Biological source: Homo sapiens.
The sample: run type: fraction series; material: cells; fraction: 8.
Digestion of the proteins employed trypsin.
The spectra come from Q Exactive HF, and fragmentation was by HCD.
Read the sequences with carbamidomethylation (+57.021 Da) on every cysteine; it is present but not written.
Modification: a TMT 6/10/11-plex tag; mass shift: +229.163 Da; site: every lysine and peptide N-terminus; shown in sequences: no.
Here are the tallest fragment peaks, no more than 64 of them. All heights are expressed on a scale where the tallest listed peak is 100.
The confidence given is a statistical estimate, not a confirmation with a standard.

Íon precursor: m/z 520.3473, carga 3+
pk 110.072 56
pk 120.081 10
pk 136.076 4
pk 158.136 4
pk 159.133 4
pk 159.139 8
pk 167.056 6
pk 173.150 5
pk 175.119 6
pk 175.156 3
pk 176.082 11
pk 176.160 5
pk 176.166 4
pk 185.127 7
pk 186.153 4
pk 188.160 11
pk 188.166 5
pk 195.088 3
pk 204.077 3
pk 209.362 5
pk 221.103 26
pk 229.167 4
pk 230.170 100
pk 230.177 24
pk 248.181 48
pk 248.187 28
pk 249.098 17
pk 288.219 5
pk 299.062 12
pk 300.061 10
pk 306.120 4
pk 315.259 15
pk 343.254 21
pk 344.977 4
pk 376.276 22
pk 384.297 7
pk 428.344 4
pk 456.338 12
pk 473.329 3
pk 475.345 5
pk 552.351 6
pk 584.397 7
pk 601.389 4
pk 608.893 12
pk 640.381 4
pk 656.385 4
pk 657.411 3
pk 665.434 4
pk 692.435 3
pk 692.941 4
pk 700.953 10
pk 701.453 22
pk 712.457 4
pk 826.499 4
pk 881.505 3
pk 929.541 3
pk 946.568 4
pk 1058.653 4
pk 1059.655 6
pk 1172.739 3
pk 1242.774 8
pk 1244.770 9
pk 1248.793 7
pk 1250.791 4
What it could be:
  LLQQNKK: 60%
  IIQQNKK: 40%
Mass alone cannot separate the I and L versions.
Labelled peaks for the first candidate:
intact tag 230.17
a1+ 315.26
b1+ 343.25
y1+ 376.28
a2+ 428.34
b2+ 456.34
y5++ 552.35
b3+ 584.40
y6++ 608.89
b4+ 712.46
b5+ 826.50